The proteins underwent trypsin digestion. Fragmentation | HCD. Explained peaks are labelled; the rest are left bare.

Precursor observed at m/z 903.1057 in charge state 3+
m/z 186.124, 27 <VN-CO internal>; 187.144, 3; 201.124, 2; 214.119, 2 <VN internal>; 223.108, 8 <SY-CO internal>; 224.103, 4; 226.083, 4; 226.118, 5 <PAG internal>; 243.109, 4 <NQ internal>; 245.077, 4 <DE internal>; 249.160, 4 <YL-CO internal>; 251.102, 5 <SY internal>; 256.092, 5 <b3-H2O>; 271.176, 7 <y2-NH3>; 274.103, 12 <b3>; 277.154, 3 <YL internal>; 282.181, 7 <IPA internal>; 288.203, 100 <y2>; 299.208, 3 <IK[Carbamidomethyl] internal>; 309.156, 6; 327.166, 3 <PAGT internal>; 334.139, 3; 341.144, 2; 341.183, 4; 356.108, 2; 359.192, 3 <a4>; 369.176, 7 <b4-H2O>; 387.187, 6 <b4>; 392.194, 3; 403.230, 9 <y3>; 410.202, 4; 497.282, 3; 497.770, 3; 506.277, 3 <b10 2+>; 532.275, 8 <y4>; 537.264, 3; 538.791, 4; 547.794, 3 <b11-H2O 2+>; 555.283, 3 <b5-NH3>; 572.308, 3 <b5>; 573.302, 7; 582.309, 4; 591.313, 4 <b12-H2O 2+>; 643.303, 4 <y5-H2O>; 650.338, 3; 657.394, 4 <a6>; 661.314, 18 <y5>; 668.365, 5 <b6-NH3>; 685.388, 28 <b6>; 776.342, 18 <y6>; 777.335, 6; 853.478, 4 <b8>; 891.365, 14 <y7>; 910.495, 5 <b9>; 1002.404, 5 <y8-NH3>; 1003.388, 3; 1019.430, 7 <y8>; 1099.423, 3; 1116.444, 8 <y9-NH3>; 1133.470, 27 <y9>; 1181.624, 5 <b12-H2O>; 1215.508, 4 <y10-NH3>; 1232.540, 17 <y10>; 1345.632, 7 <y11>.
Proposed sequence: GDTIK[Carbamidomethyl]IPAGTTSYLVNQDDEEDLR
Certainty: tentative, 45%
Competing matches: GDTIK[Carbamidomethyl]LPAGTTSYLVNQDDEEDLR [tentative, 45%]
Mass alone cannot separate the I and L versions.
Observed mass: 2706.295 Da